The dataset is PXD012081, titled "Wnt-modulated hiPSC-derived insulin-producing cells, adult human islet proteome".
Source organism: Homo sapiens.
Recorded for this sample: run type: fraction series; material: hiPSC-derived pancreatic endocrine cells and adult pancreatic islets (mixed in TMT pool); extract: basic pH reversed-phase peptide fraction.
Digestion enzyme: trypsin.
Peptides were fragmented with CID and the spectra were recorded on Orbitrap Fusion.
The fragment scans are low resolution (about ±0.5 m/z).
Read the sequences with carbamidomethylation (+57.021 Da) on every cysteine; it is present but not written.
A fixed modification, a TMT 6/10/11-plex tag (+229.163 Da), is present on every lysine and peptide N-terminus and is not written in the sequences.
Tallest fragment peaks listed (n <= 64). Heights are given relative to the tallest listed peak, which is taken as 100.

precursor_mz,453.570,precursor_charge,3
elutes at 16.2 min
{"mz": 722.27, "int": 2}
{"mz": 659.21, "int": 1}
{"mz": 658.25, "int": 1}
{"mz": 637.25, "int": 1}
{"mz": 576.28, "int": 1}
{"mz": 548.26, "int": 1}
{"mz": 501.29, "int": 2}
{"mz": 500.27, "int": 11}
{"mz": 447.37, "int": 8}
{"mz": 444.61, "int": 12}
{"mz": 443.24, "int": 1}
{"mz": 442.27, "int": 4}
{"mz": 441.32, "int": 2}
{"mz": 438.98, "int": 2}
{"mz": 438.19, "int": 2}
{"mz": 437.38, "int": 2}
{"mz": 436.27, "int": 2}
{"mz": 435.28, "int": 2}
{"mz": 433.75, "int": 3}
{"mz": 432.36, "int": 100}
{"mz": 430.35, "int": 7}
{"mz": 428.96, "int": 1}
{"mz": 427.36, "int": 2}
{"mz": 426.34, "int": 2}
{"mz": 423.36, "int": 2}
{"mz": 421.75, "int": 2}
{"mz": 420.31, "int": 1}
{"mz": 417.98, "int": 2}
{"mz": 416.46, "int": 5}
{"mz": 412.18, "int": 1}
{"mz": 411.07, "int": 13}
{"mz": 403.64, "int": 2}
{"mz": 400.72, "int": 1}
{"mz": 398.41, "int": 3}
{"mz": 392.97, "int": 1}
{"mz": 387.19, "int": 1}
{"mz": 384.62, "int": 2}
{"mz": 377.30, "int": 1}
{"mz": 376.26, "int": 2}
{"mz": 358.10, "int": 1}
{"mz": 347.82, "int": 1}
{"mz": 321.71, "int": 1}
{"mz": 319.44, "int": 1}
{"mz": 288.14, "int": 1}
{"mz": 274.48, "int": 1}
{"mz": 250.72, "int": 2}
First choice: M(ox)VVM(ox)HPMPR
ID confidence: 0.99
Chemical formula: C55[13C]4H100N15[15N]O14S3 | Monoisotopic mass: 1357.6872 Da | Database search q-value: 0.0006 | Protein match: Multifunctional protein CAD (CAD, P27708) | Protein positions: 2179-2187 | Organism: Homo sapiens | Neutral mass: 1357.688 Da | Order taken from the database: M1-V2, V3-H5, P6-R9
Explained peaks: 500.27 y4, 430.35 b5 2+, 442.27 y7 2+, 501.29 y4 isotope, 250.72 y4 2+